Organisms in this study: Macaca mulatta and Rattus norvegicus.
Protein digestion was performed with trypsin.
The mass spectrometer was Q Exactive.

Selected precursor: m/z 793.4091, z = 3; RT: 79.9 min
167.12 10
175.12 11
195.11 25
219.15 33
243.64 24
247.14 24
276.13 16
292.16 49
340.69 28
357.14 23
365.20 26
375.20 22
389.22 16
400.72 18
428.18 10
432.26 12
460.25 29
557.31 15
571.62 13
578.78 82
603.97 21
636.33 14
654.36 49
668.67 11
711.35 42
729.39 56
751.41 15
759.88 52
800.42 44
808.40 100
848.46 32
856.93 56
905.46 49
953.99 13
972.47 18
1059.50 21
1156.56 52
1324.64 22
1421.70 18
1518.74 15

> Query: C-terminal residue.
That is arginine (R).

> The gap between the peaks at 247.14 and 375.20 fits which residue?
Difference 128.06, in line with glutamine (Q) (residue mass 128.06).

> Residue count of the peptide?
Number of residues: 23.

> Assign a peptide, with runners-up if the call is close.
VFQPPPPPPPPAPSGDAPAEKER
ID confidence: confident

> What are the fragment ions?
* 167.12 = internal PP-CO
* 175.12 = y1+
* 195.11 = internal PP
* 219.15 = a2+
* 247.14 = b2+
* 276.13 = internal FQ
* 292.16 = internal PPP
* 357.14 = internal PSGD
* 365.20 = y6++
* 375.20 = b3+
* 389.22 = internal PPPP
* 400.72 = y7++
* 428.18 = internal PSGDA
* 432.26 = y3+
* 460.25 = internal PPPPA
* 557.31 = internal PPPPPA
* 578.78 = y11++
* 668.67 = y20+++
* 711.35 = y14++
* 729.39 = y6+
* 759.88 = y15++
* 800.42 = y7+
* 808.40 = y16++
* 856.93 = y17++
* 905.46 = y18++
* 953.99 = y19++
* 972.47 = y9+
* 1059.50 = y10+
* 1156.56 = y11+
* 1324.64 = y13+
* 1421.70 = y14+
* 1518.74 = y15+